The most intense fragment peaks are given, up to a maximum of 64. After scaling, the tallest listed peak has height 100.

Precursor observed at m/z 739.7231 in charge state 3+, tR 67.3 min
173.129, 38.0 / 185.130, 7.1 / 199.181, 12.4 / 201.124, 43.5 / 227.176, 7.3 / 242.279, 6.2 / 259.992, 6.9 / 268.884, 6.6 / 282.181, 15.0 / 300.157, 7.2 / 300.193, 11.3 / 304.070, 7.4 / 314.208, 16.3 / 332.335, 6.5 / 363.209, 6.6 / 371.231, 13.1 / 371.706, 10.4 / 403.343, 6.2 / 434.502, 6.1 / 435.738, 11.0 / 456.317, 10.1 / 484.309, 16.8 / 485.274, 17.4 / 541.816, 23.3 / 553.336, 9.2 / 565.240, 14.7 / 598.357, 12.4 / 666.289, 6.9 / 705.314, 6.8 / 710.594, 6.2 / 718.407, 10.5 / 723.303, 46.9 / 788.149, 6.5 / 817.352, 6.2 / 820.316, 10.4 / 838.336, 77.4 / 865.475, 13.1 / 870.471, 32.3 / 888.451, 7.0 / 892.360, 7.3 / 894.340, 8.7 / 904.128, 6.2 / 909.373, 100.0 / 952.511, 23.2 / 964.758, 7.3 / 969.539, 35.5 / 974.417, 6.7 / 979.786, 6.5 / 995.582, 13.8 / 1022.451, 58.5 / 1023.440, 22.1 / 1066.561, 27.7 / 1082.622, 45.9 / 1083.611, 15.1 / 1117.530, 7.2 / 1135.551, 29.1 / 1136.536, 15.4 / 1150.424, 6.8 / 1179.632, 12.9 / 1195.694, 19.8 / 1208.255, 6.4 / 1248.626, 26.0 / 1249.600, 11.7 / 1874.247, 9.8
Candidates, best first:
1. SLLGLSGNQVLLLADGTNNCSK [secure, 99%]
PTMs: none | Matched intensity: 64% | Cleavages seen: 13 of 21 | From protein: Elongator complex protein 1 (elp1, O59704) | Location: 472-493 | Protein's organism: Schizosaccharomyces pombe
Fragment ions:
173.129	a(2)
185.130	int. LA
199.181	int. LL-CO
201.124	b(2)
227.176	int. LL
300.157	int. LAD
314.208	b(3)
371.231	b(4)
456.317	a(5)
484.309	b(5)
553.336	b(6)-H2O
565.240	y(5)
666.289	y(6)
723.303	y(7)
820.316	y(8)-H2O
838.336	y(8)
870.471	b(9)
909.373	y(9)
952.511	b(10)-NH3
969.539	b(10)
1022.451	y(10)
1082.622	b(11)
1117.530	y(11)-H2O
1135.551	y(11)
1195.694	b(12)
1248.626	y(12)

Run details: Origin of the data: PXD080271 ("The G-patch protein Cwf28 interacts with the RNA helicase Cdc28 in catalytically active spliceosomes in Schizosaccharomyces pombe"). Species: Schizosaccharomyces pombe. Experimental condition: strain: h- cwf28-TAP::KanMX4; genotype: Cwf28 C-terminally TAP-tagged; material: tandem affinity purification eluate from cells; treatment: bait: Cwf28-TAP; medium: YE + 5S, 32 °C; extract: tandem affinity purification, tryptic digest. Proteins were proteolysed with trypsin. Run on LTQ Orbitrap Elite, fragmented with HCD.